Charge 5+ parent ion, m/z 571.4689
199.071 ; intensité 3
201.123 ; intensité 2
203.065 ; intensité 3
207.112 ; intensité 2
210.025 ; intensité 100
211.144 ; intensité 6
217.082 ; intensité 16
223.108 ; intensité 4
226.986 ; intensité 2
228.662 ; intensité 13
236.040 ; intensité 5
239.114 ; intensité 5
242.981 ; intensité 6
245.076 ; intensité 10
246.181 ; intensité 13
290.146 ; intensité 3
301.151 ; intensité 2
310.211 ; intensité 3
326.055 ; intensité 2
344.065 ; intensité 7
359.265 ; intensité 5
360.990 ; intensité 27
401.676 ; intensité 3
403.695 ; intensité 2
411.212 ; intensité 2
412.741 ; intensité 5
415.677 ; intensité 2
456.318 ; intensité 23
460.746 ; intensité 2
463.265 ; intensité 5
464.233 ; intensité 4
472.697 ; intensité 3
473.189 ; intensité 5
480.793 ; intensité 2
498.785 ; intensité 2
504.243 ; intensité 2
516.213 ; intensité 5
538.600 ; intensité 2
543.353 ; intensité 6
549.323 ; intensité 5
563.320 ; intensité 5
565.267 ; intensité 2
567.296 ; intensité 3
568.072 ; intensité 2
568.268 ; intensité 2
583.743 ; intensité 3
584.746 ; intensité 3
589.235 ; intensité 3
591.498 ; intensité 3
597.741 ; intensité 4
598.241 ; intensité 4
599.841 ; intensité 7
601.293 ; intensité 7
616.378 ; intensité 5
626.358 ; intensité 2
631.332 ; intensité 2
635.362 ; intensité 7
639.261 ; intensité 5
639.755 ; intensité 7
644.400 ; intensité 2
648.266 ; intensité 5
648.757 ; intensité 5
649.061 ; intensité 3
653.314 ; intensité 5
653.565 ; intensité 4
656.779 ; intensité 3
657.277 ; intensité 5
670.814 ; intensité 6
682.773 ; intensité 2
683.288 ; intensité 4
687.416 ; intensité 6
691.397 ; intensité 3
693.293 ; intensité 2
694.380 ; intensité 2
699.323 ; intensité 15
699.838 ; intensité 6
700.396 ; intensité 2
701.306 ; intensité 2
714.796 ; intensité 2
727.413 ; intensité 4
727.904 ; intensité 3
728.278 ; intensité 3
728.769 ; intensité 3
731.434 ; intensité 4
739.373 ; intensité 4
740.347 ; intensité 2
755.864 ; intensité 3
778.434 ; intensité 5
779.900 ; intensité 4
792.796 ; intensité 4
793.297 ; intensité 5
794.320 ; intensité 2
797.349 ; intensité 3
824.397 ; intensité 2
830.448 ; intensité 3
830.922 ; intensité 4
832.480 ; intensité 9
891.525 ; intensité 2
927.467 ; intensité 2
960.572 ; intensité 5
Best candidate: DEYERHNSYTC[+57.0215]EATHKTSTSPIVK (almost certain, 99%)
Calculated mass: 2852.3035 Da | Cleavages seen: 19 of 23 | Source protein: Immunoglobulin kappa constant (Igkc, P01837) | Measured neutral mass: 2852.308 Da | Order taken from the database: D1-E2, Y3-R5, V23-K24
Interpreted peaks:
  246.181 y2 +VK
  359.265 y3 +I
  456.318 y4 +P
  228.662 y4 2+
  543.353 y5 +S
  644.400 y6 +T
  731.434 y7 +S
  832.480 y8 +T
  960.572 y9 +K
  480.793 y9 2+
  549.323 y10 2+ +H
  599.841 y11 2+ +T
  635.362 y12 2+ +A
  779.900 y14 2+ +C[+57.0215]E
  245.076 b2 +DE
  693.293 b5 +YER
  415.677 b6 2+ +H
  472.697 b7 2+ +N
  516.213 b8 2+ +S
  597.741 b9 2+ +Y
  648.266 b10 2+ +T
  728.278 b11 2+ +C[+57.0215]
  792.796 b12 2+ +E
  626.358 y12-H2O 2+
  589.235 b9-NH3 2+
  639.261 b10-H2O 2+
  639.755 b10-NH3 2+
  217.082 a2
  568.072 prec-NH3 5+
  310.211 int(PIV)
  568.268 prec-NH3 5+ isotope
  598.241 b9 2+ isotope
  648.757 b10 2+ isotope
  728.769 b11 2+ isotope
  793.297 b12 2+ isotope

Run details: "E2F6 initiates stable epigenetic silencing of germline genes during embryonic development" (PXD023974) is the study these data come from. The sample was prepared from Mus musculus. Sample conditions: strain: E14TG2a embryonic stem cells; material: nuclear extract; genotype: control (no tagged E2F6); treatment: anti-HA immunoprecipitation. Spectra from Q Exactive Plus.